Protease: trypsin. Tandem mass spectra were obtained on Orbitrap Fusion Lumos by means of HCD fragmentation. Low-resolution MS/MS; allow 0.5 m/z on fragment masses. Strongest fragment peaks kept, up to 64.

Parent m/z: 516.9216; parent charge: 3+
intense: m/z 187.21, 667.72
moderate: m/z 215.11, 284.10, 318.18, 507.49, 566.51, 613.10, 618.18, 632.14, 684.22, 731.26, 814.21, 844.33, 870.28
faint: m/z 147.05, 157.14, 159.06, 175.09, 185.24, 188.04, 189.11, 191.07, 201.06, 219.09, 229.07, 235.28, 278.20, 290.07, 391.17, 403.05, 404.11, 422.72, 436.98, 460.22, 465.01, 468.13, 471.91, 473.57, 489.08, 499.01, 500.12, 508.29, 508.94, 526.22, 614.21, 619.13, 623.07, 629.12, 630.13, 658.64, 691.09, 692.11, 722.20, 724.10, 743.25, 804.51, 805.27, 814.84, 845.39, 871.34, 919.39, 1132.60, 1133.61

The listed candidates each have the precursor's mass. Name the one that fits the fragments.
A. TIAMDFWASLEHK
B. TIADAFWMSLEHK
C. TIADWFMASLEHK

Candidate A. Matching b and y ions: 13 for A, 11 for B and 9 for C.

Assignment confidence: 99%
Ions assigned: 667.72 -> y_11++, 187.21 -> a_2, 684.22 -> y_6, 632.14 -> y_10++, 870.28 -> y_7, 215.11 -> b_2, 566.51 -> y_9++, 613.10 -> y_5, 284.10 -> y_2, 1132.60 -> y_9, 159.06 -> imm. W, 147.05 -> y_1, 871.34 -> y_7 iso1, 1133.61 -> y_9 iso1, 526.22 -> y_4, 614.21 -> y_5 iso1